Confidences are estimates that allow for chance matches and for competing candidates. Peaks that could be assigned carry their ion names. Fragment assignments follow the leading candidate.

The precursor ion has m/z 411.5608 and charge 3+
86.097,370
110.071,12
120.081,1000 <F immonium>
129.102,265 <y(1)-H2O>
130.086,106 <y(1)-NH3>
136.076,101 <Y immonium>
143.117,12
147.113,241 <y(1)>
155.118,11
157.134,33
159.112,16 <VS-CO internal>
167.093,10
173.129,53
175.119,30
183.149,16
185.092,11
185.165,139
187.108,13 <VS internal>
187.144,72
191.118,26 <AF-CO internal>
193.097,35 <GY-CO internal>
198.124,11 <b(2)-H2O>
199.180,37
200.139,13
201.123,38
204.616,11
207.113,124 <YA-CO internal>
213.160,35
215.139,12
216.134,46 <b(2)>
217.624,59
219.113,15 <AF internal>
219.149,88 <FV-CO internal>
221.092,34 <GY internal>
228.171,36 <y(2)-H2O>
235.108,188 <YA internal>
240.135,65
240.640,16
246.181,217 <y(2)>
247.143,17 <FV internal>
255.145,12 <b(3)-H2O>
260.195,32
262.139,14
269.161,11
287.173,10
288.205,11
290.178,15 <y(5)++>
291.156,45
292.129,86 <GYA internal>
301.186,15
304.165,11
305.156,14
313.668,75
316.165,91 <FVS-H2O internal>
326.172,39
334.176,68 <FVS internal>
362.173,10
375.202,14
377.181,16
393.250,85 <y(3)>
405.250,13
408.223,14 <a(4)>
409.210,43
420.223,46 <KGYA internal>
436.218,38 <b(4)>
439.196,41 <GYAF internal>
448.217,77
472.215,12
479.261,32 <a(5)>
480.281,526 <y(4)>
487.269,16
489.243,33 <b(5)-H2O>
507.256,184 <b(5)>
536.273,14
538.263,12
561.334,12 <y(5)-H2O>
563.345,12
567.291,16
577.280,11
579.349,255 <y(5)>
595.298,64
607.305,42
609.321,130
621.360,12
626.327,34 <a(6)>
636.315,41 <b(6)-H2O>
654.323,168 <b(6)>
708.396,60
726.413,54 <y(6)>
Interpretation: SKGYAFVSFVK (0.99)
PTMs: none | Formula: C60H89N13O15 | Monoisotopic mass: 1231.6601 Da | Precursor mass error: +0.4 ppm | Explained intensity: 70% | Cleavages seen: 8 of 10 | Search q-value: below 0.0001 | Order taken from the database: S1-K2, G3-Y4

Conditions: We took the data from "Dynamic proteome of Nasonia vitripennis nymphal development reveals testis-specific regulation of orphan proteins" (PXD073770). Taxon: Nasonia vitripennis. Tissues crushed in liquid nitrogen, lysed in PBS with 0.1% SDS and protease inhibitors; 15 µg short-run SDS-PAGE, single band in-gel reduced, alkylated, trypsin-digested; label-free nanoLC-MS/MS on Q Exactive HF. Enzymatic digestion was performed using trypsin. Recorded on Q Exactive HF.